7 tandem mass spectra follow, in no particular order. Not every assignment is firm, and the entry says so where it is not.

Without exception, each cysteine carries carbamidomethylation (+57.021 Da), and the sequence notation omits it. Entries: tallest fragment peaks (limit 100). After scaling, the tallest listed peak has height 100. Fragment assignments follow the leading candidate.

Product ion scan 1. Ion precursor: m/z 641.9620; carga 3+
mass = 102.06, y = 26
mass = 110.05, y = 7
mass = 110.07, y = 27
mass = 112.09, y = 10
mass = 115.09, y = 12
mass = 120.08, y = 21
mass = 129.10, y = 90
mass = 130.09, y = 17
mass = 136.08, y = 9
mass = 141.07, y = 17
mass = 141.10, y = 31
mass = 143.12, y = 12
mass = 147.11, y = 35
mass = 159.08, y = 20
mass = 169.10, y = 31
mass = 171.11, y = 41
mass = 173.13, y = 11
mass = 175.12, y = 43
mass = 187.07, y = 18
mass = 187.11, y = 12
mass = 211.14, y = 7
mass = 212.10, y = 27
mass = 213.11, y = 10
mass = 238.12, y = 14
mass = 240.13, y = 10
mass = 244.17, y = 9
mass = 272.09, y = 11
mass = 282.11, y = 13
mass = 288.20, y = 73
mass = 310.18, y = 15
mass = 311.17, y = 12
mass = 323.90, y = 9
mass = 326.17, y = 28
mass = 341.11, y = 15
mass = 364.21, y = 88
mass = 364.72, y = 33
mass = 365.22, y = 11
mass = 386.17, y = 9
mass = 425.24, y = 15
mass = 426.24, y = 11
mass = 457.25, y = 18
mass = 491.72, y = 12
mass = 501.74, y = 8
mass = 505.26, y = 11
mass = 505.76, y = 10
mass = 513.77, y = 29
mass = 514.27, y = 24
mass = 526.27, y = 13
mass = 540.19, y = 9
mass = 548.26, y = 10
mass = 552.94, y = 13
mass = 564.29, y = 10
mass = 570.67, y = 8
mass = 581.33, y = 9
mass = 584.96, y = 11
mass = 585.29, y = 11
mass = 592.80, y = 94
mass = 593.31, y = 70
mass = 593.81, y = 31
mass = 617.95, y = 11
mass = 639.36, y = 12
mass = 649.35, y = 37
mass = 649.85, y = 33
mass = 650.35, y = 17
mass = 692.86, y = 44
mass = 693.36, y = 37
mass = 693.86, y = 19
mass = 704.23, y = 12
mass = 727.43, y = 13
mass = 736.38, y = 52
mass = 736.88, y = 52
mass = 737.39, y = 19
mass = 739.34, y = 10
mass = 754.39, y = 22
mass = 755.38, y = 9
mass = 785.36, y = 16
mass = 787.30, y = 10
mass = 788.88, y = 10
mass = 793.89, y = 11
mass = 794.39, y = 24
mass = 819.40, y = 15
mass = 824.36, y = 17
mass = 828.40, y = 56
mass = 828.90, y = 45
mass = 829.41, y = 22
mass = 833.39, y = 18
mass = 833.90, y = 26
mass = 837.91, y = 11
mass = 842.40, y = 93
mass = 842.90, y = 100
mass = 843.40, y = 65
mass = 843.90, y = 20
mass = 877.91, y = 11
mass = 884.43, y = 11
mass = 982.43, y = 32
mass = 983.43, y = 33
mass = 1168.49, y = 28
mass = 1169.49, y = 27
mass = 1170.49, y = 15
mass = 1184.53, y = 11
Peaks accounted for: none made
Potential peptides: unidentified
Precursor neutral mass: 1922.864 Da

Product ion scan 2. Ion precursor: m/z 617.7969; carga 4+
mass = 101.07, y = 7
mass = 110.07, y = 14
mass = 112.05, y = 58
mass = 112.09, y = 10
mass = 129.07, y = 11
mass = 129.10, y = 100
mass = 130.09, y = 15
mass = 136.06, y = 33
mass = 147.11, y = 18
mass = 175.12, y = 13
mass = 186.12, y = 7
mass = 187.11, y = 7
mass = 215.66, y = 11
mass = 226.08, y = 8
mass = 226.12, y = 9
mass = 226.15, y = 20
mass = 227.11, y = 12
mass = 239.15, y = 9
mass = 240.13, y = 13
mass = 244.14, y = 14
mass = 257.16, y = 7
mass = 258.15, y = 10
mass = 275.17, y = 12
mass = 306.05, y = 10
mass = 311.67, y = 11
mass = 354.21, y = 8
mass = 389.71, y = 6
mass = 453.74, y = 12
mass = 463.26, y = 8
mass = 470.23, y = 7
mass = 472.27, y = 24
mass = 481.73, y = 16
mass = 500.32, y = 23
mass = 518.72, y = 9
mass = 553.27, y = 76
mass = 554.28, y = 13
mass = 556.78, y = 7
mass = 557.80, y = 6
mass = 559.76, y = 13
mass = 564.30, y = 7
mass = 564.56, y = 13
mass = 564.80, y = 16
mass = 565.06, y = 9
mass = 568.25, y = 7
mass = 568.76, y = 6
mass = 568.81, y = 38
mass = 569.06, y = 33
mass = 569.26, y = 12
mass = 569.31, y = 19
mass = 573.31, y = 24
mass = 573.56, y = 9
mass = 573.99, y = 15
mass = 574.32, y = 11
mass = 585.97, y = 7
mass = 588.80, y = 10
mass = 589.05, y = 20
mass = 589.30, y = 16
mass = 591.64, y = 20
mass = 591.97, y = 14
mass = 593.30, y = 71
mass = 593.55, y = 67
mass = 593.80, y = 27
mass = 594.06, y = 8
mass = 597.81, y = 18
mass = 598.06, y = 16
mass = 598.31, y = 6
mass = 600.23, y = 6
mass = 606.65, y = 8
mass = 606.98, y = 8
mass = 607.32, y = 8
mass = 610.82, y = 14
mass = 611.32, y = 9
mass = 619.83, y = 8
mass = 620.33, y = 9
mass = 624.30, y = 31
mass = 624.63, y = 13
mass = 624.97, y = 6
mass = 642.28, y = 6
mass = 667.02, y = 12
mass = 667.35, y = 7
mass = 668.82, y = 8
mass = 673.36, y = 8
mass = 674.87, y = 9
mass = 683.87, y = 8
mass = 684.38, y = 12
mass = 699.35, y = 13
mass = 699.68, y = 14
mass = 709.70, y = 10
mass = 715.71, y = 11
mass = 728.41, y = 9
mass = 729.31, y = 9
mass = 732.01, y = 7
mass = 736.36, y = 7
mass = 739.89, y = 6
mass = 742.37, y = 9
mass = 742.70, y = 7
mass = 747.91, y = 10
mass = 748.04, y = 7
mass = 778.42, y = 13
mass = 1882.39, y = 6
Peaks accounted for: none made
Potential peptides: no confident match
Precursor neutral mass: 2467.158 Da

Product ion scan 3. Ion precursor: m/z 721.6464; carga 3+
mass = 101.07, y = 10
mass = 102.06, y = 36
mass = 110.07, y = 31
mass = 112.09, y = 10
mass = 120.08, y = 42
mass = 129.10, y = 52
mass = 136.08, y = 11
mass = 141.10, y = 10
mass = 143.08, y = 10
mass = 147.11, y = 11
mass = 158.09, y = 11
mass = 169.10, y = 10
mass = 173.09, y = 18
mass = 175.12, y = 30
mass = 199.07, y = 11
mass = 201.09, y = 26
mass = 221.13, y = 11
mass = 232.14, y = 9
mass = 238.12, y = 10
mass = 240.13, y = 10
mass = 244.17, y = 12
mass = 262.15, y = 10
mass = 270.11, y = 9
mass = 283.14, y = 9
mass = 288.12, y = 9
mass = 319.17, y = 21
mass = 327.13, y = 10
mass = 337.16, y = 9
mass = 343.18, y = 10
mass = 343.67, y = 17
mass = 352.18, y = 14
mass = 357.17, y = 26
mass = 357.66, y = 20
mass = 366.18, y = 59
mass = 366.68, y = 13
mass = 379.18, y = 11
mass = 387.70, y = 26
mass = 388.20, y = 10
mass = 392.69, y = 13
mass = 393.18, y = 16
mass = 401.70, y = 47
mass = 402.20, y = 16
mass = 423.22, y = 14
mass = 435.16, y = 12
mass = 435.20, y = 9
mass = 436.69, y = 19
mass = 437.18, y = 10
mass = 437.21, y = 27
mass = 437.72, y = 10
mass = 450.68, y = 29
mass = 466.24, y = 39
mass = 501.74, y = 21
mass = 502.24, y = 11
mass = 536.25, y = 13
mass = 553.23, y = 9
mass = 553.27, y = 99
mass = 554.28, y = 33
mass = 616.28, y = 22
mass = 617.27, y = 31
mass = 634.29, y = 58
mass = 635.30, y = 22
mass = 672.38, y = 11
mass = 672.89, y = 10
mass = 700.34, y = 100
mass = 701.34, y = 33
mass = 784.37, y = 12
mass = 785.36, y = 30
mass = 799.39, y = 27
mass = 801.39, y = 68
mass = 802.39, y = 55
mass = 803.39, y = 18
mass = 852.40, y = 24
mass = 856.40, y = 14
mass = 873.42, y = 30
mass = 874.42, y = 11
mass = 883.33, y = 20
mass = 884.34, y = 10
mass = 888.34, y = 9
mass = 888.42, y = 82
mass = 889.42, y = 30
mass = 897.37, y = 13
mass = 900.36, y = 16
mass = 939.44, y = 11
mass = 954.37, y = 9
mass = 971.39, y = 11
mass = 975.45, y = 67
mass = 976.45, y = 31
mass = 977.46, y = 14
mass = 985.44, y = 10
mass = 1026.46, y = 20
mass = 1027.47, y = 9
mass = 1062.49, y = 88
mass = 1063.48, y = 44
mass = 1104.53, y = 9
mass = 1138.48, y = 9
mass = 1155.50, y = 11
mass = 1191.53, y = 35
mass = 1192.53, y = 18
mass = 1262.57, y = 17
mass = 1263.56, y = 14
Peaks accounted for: none made
Potential peptides: unassigned
Precursor neutral mass: 2161.917 Da

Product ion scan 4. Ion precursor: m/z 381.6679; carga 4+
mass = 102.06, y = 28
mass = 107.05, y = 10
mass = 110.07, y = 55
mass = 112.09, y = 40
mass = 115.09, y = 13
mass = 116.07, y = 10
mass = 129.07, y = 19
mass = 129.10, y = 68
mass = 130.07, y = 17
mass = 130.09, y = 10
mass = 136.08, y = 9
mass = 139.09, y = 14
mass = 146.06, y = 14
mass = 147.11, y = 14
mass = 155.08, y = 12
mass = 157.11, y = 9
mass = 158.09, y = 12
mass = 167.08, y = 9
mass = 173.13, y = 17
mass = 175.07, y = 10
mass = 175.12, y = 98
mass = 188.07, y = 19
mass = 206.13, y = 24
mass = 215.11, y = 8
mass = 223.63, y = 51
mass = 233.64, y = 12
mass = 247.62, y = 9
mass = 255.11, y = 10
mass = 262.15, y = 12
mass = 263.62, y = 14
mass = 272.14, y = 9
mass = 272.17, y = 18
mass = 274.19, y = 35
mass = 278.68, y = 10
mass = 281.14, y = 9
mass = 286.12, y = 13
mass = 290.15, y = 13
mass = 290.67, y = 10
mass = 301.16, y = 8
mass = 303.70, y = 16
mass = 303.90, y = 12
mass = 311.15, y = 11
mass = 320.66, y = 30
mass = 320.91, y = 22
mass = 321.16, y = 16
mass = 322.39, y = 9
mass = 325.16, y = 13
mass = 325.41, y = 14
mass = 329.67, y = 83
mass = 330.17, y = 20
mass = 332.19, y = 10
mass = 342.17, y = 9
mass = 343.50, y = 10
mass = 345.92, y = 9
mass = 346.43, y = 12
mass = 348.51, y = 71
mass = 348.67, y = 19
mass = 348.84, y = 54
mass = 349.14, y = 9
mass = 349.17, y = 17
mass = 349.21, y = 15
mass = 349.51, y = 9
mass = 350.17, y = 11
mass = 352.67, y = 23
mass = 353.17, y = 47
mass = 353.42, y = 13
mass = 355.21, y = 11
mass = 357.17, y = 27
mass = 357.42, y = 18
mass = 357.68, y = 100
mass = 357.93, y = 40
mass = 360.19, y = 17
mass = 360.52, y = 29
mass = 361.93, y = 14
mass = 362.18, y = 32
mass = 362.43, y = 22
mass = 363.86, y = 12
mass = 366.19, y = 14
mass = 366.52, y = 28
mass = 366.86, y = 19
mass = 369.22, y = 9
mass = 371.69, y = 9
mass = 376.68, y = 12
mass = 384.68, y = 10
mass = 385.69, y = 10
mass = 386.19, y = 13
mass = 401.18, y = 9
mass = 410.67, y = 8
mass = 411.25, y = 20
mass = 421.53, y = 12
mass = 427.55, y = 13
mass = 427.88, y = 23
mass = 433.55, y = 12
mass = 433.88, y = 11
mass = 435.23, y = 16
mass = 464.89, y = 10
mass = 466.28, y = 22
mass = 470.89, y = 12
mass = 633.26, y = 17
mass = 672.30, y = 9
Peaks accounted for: none made
Potential peptides: none found
Precursor neutral mass: 1522.642 Da

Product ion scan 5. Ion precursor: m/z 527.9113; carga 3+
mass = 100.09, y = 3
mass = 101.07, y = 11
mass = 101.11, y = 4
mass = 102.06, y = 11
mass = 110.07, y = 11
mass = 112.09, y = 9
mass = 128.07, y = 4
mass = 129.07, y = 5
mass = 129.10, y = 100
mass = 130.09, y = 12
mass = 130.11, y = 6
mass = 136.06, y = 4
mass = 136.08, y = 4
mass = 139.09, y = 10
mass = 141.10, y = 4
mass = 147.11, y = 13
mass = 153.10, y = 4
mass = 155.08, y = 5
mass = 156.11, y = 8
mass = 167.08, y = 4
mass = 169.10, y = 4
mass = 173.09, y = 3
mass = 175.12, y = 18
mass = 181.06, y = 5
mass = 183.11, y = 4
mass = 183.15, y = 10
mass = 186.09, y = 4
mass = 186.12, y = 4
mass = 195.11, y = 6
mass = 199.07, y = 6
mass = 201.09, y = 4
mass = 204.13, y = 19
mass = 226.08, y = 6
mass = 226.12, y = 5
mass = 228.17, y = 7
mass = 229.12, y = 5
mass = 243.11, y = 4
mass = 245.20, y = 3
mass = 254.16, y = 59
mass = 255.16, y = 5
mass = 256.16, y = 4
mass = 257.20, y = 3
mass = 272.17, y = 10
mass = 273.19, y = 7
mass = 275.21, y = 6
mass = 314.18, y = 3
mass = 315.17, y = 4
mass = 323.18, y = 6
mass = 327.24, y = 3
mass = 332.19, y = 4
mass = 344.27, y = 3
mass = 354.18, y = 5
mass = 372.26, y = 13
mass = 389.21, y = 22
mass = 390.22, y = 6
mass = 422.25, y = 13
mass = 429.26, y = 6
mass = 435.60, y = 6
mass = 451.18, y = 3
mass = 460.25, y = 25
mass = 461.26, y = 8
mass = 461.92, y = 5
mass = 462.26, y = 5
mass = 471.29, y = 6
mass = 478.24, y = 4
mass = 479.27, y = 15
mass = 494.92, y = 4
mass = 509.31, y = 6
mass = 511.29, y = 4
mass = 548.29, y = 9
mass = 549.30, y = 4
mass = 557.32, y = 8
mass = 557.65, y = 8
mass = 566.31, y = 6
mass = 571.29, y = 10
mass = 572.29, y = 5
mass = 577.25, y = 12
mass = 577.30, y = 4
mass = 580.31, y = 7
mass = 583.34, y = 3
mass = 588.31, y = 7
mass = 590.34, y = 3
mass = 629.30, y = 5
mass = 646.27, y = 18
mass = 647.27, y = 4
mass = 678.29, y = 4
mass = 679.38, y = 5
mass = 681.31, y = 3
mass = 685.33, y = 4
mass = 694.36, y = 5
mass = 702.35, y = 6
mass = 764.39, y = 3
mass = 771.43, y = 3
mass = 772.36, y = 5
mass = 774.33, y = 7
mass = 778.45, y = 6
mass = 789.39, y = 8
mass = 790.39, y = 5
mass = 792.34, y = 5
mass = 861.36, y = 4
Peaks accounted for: y1+ +K 147.11; y2+ +G 204.13; y3+ +Q 332.19; y4+ +G 389.21; y5+ +A 460.25; y6+ +Q 588.31; y7+ +N 702.35; y8+ +S 789.39; b2+ +RP 254.16; b5+ +S[Phospho]VG 577.25; b7+ +SQ 792.34; y4-NH3+ 372.26; y6-NH3+ 571.29; b3-H3PO4+ 323.18; b4-H3PO4+ 422.25; b5-H3PO4+ 479.27; b6-H3PO4+ 566.31; b6-H2O+ 646.27; b7-H3PO4+ 694.36; a2+ 226.12; a1+ or y1-H2O+ 129.10; y4+ isotope 390.22; y5+ isotope 461.26; y6-NH3+ isotope 572.29; y8+ isotope 790.39
Potential peptides:
* RPS[Phospho]VGSQSNQAGQGK via the M+1 peak (confidence 90%)
Modifications: phosphorylation on S3 | Elemental formula: C59H102N23O26P | Monoisotopic mass: 1579.7104 Da | Backbone bonds with an ion: 10 of 14 | Precursor neutral mass: 1580.712 Da (M+1 peak) | Order not fixed by the main ion series: R1-P2, S3-G5, S6-Q7

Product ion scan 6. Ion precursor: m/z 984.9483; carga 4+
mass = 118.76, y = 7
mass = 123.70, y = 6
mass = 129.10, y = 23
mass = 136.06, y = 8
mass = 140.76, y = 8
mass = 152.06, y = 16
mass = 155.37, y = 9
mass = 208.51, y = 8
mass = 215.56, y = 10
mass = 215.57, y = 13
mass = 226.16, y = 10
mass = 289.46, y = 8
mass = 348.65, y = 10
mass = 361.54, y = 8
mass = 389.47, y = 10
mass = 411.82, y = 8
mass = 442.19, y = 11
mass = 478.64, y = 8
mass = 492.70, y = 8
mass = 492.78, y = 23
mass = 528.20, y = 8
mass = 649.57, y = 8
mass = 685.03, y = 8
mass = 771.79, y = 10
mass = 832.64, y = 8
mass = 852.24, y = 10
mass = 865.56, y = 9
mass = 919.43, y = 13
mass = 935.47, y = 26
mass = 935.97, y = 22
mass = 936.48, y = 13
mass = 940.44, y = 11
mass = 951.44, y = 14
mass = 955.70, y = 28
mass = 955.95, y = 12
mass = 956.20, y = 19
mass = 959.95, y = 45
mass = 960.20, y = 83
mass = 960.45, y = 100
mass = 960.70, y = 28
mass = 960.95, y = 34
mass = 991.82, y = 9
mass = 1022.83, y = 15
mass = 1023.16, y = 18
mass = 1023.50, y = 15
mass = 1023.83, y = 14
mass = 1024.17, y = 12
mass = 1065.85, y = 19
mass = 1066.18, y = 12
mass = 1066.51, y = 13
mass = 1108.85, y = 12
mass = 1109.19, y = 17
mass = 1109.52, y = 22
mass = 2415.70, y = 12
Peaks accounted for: none made
Potential peptides: no reliable match
Precursor neutral mass: 3935.764 Da

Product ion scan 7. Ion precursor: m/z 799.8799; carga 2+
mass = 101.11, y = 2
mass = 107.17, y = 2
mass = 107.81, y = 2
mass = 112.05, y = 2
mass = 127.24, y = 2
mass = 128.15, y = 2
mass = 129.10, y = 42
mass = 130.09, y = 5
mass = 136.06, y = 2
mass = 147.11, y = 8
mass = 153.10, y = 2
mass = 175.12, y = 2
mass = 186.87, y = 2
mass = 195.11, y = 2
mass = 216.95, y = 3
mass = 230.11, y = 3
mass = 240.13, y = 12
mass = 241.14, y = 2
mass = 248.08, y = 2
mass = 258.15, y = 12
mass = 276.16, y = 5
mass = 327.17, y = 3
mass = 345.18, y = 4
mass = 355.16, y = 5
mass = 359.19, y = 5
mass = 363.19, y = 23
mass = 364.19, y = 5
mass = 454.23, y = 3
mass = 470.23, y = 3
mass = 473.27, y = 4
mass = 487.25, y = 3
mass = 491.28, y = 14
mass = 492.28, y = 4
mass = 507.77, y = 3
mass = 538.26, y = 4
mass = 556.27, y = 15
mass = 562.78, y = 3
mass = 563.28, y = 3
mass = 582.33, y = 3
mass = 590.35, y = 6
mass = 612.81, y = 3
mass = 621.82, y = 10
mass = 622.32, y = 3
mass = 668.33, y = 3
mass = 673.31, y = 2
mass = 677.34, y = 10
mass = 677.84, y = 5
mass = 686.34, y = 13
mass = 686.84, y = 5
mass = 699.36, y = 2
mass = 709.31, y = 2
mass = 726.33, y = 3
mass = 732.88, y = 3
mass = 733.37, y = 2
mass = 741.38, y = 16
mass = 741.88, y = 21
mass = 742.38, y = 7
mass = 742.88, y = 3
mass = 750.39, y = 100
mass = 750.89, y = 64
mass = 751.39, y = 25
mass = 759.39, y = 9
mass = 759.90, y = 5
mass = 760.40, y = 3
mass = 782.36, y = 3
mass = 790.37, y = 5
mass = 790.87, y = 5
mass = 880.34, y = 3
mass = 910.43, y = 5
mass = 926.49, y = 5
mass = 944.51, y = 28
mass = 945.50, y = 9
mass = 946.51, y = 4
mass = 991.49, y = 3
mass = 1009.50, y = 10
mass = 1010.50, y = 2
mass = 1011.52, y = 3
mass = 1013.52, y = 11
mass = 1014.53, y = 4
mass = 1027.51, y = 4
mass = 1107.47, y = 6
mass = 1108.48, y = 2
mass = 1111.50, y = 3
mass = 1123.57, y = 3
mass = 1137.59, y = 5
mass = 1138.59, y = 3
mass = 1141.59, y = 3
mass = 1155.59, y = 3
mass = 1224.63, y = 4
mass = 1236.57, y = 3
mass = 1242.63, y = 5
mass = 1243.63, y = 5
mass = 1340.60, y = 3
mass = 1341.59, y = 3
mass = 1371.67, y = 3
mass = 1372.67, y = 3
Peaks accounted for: y1+ +K 147.11; y5+ 668.33; y9+ 1155.59; b2+ +KE 258.15; y1-H2O+ 129.10; y4-H3PO4+ 473.27; y6-H3PO4+ 699.36; y8-H3PO4+ 926.49; y9-H2O+ 1137.59; y12-H3PO4+ 1372.67; b2-H2O+ 240.13; b9-NH3+ 1011.52; a1+ 101.11; a2+ 230.11; a3+ 359.19; prec-H3PO4++ 750.89
Potential peptides:
* KEEGMVKEPES[Phospho]KK (confidence 95%)
Modifications: phosphorylation on S11 | Elemental formula: C64H112N17O26PS | Monoisotopic mass: 1597.7423 Da | Precursor mass error: +1.9 ppm | Backbone bonds with an ion: 4 of 12 | Precursor neutral mass: 1597.745 Da | Order not fixed by the main ion series: K1-E2, E3-G4, M5-E8, P9-K12

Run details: Sample origin: Homo sapiens. Acquisition was done on Q Exactive HF. Fragment masses are of low resolution, good to about 0.5 m/z.